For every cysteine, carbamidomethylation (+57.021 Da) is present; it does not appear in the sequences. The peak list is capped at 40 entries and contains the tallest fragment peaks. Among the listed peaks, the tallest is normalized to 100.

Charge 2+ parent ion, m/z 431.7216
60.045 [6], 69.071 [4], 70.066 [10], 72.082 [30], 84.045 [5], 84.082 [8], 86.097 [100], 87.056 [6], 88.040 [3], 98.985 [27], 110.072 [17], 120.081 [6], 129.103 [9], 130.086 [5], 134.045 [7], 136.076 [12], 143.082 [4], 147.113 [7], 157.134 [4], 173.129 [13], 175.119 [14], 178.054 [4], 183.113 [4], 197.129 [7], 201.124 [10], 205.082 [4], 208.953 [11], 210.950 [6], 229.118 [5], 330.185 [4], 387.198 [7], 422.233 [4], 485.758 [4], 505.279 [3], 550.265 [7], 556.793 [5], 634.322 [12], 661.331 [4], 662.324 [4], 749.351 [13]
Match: IDGPGFEK [90%]
PTMs: none; Precursor error: +6.3 ppm; Bonds covered: 3 of 7; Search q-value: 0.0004; Source protein: Alanine--tRNA ligase, mitochondrial (ALA1, P40825); Order not fixed by the main ion series: G3-E7
Assignments: 70.066 is immonium P, 84.045 is immonium E-H2O, 84.082 is immonium K-NH3, 86.097 is immonium L/I, 88.040 is immonium D, 120.081 is immonium F, 129.103 is y1-H2O, 130.086 is y1-NH3, 147.113 is y1, 201.124 is a2, 229.118 is b2, 634.322 is y6, 749.351 is y7

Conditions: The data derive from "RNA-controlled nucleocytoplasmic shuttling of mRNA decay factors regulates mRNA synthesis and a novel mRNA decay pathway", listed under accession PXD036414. Derived from Saccharomyces cerevisiae. Conditions of this sample: treatment: anti-FLAG pull-down (bait Xrn1-FLAG); extract: SDS-PAGE in-gel tryptic digest. Protease: trypsin. The instrument in this experiment was Q Exactive; ions were fragmented by HCD.